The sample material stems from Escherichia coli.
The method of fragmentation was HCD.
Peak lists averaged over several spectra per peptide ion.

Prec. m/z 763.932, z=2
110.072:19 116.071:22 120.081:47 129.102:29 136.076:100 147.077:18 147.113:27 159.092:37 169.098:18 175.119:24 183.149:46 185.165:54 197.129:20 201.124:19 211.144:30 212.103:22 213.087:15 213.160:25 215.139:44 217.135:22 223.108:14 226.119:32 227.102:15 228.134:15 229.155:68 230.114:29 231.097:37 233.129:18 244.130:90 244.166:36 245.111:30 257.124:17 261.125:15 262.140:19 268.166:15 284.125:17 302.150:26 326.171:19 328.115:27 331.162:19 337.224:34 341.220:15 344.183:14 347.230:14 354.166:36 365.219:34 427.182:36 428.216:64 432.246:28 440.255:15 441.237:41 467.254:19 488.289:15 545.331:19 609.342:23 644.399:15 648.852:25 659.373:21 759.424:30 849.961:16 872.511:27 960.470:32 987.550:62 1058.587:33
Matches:
- LVQQWLDVLGIDK [secure, 99%]
Elemental formula: C71H115N17O20; Calculated monoisotopic mass: 1525.8504 Da; Explained intensity: 27%; Backbone bonds with an ion: 10 of 12; Order not fixed by the main ion series: L1-V2, G10-I11
Annotated peaks:
147.113 y1
262.140 y2
432.246 y4
545.331 y5
644.399 y6
759.424 y7
872.511 y8
1058.587 y9
213.160 b2
341.220 b3
129.102 y1-H2O
244.130 y2-H2O
245.111 y2-NH3
648.852 y11-H2O^2
185.165 a2
159.092 imm(W)